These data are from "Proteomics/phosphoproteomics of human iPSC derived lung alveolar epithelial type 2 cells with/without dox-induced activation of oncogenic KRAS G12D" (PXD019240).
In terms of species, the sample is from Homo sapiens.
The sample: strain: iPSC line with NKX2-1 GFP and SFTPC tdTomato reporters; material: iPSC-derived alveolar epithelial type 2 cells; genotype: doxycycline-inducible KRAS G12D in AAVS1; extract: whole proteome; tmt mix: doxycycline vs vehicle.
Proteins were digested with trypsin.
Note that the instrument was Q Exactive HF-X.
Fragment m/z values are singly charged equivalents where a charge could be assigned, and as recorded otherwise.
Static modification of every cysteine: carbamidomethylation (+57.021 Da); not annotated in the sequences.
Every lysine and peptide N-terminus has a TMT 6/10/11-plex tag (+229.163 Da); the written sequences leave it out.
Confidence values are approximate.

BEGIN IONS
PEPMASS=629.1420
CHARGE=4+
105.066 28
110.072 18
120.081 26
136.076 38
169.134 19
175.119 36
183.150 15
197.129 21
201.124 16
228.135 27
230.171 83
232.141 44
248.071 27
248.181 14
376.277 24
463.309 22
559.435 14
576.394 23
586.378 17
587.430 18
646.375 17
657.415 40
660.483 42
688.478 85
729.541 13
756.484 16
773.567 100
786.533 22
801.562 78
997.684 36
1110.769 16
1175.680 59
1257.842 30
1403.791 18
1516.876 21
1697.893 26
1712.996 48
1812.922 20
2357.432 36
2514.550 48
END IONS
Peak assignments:
773.567: a3
688.478: b2
230.171: intact tag
801.562: b3
1175.680: y9
1712.996: y14
660.483: a2
997.684: b5
175.119: y1
197.129: int(PV)
1516.876: y12
169.134: int(PV-CO)
587.430: b1
1403.791: y11
646.375: y6
1110.769: b6
559.435: a1
Proposed peptides: {"KTIPVILDGKDVVAMAR": 0.99}
Elemental formula: C105[13C]12H204N25[15N]3O29S; Calculated monoisotopic mass: 2512.5383 Da; Share of listed intensity explained: 55%; Bonds covered: 8 of 16; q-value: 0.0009; From protein: ATP-dependent RNA helicase DDX54 (DDX54, Q8TDD1); Measured neutral mass: 2512.539 Da